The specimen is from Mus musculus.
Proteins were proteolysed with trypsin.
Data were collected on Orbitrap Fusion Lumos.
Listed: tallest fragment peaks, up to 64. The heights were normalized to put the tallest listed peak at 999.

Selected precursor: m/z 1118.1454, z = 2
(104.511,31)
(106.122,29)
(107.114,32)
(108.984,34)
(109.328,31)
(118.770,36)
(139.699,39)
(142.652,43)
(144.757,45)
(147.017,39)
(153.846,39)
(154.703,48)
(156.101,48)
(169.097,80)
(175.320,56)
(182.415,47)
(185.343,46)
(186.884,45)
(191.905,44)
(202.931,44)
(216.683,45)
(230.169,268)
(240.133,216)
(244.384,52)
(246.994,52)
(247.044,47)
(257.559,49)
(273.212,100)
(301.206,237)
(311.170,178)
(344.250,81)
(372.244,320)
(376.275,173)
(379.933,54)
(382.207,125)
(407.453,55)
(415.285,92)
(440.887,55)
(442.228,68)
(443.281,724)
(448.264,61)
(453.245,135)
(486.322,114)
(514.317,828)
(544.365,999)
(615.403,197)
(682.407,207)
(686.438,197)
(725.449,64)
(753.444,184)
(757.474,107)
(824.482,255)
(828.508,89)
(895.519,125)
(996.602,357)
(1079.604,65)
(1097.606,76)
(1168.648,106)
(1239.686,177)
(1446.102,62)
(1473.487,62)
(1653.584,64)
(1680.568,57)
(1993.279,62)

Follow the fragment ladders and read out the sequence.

Neutral precursor mass: 2234.276 Da, from m/z 1118.1454 at charge 2+.

y ladder as read from the C-terminus, with water plus a proton (19.018) as the base:
y1 376.275: +357.257 = K(+229.16)
y3 544.365: +168.090 = possibly A + P
y4 615.403: +71.038 = A
y5 686.438: +71.035 = A
y6 757.474: +71.036 = A
y7 828.508: +71.034 = A
y9 996.602: +168.094 = possibly A + P
From the end of the y ladder to the whole peptide (MH+): 1238.68 = a gap, not read here

In the b series, reading runs from the N-terminus and begins at a proton (1.007):
b1 301.206: +300.199 = A with the terminal +229.16
b2 372.244: +71.038 = A
b3 443.281: +71.037 = A
b4 514.317: +71.036 = A
b6 682.407: +168.090 = possibly A + P
b7 753.444: +71.037 = A
b8 824.482: +71.038 = A
b9 895.519: +71.037 = A
b11 1097.606: +202.087 = possibly A + M, or T + T
b12 1168.648: +71.042 = A
b13 1239.686: +71.038 = A

Result: (tmt)-AAAA[168.090 Da]AAA[202.087 Da]AA[168.094 Da]AAAA[168.090 Da]K(tmt), incomplete where a mass is shown.

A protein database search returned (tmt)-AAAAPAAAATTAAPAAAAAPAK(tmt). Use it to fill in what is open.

The gap of 168.090 is PA, calculated 168.090.
The gap of 202.087 is TT, calculated 202.095.
The gap of 168.094 is PA, calculated 168.090.
The gap of 168.090 is PA, calculated 168.090.
Calculated mass 2234.279 Da; observed 2234.276 Da.

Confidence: 99%
Ion assignments: 376.275 = y1; 544.365 = y3; 615.403 = y4; 686.438 = y5; 757.474 = y6; 828.508 = y7; 996.602 = y9; 301.206 = b1; 372.244 = b2; 443.281 = b3; 514.317 = b4; 682.407 = b6; 753.444 = b7; 824.482 = b8; 895.519 = b9; 1097.606 = b11; 1168.648 = b12; 1239.686 = b13; 1079.604 = b11-H2O; 273.212 = a1; 344.250 = a2; 415.285 = a3; 486.322 = a4; 725.449 = a7; 169.097 = int(AP); 240.133 = int(AAP); 311.170 = int(AAAP); 382.207 = int(PAAAA); 453.245 = int(PAAAAA); 230.169 = intact tag